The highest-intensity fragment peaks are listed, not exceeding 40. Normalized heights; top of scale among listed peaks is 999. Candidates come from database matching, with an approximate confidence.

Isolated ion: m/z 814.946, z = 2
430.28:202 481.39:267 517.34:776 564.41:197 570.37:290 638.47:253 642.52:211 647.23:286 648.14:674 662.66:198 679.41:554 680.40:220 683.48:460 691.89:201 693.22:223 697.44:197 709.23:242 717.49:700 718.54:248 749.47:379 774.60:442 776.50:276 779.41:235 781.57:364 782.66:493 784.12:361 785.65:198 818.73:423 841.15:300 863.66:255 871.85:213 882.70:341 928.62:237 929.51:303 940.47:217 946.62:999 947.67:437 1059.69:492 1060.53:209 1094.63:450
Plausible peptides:
  LVEDLLQTSISTGPR, almost certain
Modified residues: none
Formula: C70H121N19O25
Calculated mass: 1627.8781 Da
Explained intensity: 41%
Bond coverage: 7 of 14
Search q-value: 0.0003
Identified fragments: y9 (946.62); y5 (517.34); y7 (717.49); y10 (1059.69); b6 (683.48); y9 isotope (947.67); y8 (818.73); b5 (570.37); y7 isotope (718.54); y13 2+ (709.23); y9-H2O (928.62); y10 isotope (1060.53); y4 (430.28)

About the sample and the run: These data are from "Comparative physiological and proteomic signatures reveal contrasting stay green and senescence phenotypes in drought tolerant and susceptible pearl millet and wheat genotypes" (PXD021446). The study covers Triticum aestivum and [Pennisetum] glaucum subsp. monodii. Conditions of this sample: extract: total protein, SDS-PAGE pre-fractionated, in-gel tryptic digest. Digestion enzyme: trypsin. Precursors were fragmented using CID; instrument: LTQ Orbitrap Elite. Fragment m/z values are accurate only to about 0.5.